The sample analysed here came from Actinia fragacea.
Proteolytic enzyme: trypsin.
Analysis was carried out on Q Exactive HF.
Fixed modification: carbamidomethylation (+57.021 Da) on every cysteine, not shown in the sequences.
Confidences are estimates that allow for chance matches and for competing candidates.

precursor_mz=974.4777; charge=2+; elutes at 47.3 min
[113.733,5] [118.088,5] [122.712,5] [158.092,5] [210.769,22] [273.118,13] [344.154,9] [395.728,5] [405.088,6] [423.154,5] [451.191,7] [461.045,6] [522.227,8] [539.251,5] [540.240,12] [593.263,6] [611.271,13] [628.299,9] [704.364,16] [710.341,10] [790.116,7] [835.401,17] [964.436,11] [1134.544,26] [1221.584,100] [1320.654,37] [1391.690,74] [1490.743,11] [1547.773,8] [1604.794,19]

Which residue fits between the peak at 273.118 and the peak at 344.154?
Subtraction gives 71.036, which matches the residue mass of alanine (A) (71.037).

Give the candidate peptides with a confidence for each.
* ASNAGGVAVSGLEMSQNSLR (0.99)

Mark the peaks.
158.092,y1-NH3
273.118,b3
344.154,b4
539.251,b7-H2O
540.240,b7-NH3
611.271,b8-NH3
628.299,b8
704.364,y6
710.341,b9-NH3
835.401,y7
964.436,y8
1134.544,y10
1221.584,y11
1320.654,y12
1391.690,y13
1490.743,y14
1547.773,y15
1604.794,y16

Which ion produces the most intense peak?
Ion: y11. m/z: 1221.584. Corresponds to the last 11 residues (SGLEMSQNSLR), charge 1+.